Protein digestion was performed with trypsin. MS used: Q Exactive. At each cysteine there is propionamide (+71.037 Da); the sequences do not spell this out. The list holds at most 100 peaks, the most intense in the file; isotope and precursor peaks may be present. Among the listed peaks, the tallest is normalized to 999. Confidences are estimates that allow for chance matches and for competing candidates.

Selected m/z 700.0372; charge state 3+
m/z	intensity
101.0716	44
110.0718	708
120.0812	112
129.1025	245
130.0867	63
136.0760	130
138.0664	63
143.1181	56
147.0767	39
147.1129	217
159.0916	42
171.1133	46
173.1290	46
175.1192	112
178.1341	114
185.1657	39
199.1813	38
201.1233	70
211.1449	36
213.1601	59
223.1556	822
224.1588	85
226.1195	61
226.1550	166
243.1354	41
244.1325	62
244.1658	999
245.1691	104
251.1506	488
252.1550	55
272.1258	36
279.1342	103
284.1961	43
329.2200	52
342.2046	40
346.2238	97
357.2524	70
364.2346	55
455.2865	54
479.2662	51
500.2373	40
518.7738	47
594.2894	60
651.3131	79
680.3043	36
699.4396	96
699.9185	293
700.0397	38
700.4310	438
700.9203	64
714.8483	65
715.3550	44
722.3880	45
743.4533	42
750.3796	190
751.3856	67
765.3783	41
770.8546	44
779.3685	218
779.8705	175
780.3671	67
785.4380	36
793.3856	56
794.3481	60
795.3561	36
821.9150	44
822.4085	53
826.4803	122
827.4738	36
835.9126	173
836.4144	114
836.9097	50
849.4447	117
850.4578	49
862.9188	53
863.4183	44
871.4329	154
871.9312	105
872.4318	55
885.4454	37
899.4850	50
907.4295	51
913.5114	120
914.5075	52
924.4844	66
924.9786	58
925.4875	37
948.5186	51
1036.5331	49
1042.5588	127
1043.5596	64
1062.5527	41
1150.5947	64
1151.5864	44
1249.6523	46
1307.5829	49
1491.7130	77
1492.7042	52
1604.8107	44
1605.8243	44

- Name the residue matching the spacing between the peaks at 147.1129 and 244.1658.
  The peaks are 97.0529 apart, matching proline (P) with residue mass 97.0528.

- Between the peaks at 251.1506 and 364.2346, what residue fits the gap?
  The difference is 113.0840, which corresponds to leucine or isoleucine (L/I), residue mass 113.0841.

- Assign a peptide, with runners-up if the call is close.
    HILDN(deam)GVVVNHNDELALPK (prob. 99%)

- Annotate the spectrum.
  y2 244.1658 | a2 223.1556 | immonium H 110.0718 | b2 251.1506 | y1-H2O 129.1025 | b14^2 779.3685 | y1 147.1129 | b7 750.3796 | b14^2 iso1 779.8705 | b15^2 835.9126 | y2-H2O 226.1550 | b16^2 871.4329 | b8 849.4447 | b15^2 iso1 836.4144 | b16^2 iso1 871.9312 | y2 iso1 245.1691 | b3-H2O 346.2238 | a2 iso1 224.1588 | b6 651.3131 | y3 357.2524 | b7 iso1 751.3856 | b14^2 iso2 780.3671 | y17^2 924.4844 | b13^2 714.8483 | y10 1150.5947 | y1-NH3 130.0867 | b5 594.2894 | y17^2 iso1 924.9786 | b16^2 iso2 872.4318 | b3 364.2346 | b2 iso1 252.1550 | b16-NH3^2 862.9188 | b9 948.5186 | b4 479.2662 | b15^2 iso2 836.9097 | y8 899.4850 | y9 1036.5331 | y9^2 518.7738 | y11 1249.6523 | a7 722.3880 | b16-NH3^2 iso1 863.4183 | b14-NH3^2 770.8546 | b13^2 iso1 715.3550 | internal EL 243.1354 | b10 1062.5527 | internal ILD 342.2046 | p^3 700.0397 | y17^2 iso2 925.4875 | y7 785.4380 | internal LP 211.1449 | internal N(deam)GV 272.1258

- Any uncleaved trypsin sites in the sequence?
  None.

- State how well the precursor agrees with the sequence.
  Calculation gives m/z 700.0358, hence an error of +2.0 ppm.